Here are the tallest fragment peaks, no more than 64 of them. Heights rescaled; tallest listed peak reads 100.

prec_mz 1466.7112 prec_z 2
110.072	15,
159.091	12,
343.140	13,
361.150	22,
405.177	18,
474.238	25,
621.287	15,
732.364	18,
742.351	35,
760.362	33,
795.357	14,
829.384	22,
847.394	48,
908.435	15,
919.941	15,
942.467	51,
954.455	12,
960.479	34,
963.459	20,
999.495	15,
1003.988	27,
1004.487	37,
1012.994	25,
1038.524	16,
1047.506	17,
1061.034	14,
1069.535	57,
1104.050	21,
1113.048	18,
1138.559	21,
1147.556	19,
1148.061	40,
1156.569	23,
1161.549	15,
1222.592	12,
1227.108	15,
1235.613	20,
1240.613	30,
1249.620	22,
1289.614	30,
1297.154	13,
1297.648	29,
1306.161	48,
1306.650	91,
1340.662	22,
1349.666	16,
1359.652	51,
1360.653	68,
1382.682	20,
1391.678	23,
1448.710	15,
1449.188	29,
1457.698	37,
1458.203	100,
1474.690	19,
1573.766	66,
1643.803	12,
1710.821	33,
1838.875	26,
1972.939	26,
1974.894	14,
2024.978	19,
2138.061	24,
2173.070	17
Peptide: SSTFLSHSISNQANVHQSVISSWLSTD (prob. 0.99)
Mods: none; Monoisotopic mass: 2931.3999 Da; Precursor mass error: +2.7 ppm; Share of listed intensity explained: 83%; Backbone bonds with an ion: 18 of 26; Source protein: Nucleoporin Nup43 (NUP43, Q8NFH3); Protein positions: 308-334; Measured neutral mass: 2931.408 Da; Order taken from the database: S1-H7, W23-L24, T26-D27
Matched peaks: 1458.203: precursor-NH3++, 1360.653: b13, 1573.766: b15, 1069.535: b20++, 1359.652: y12, 942.467: b9-H2O, 847.394: b8, 1306.161: b24++, 1148.061: b22-NH3++, 1457.698: precursor-H2O++, 1004.487: b19-NH3++, 742.351: b7-H2O, 960.479: b9, 1710.821: b16, 760.362: b7, 1240.613: b23-H2O++, 1289.614: b12, 1297.648: b24-H2O++ isotope, 1003.988: b19-H2O++, 1838.875: b17, 1972.939: y18, 1012.994: b19++, 474.238: int(ISSW), 2138.061: b20, 1156.569: b22++, 1391.678: b26-NH3++, 1340.662: b25-H2O++, 361.150: int(SSW), 829.384: b8-H2O, 1104.050: b21-H2O++, 963.459: b18++, 1474.690: b14, 1147.556: b22-H2O++, 2024.978: b19, 405.177: b4-H2O, 1113.048: b21++, 732.364: a7, 1047.506: b10, 2173.070: y20, 1349.666: b25++, 1161.549: b11, 110.072: immonium H, 919.941: b17++, 908.435: y8, 621.287: y5, 795.357: y7, 1297.154: b24-H2O++, 343.140: int(SSW-H2O), 159.091: immonium W, 954.455: b18-H2O++, 1643.803: y15, 1222.592: y11

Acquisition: Biological source: Homo sapiens. Dissociation method: HCD.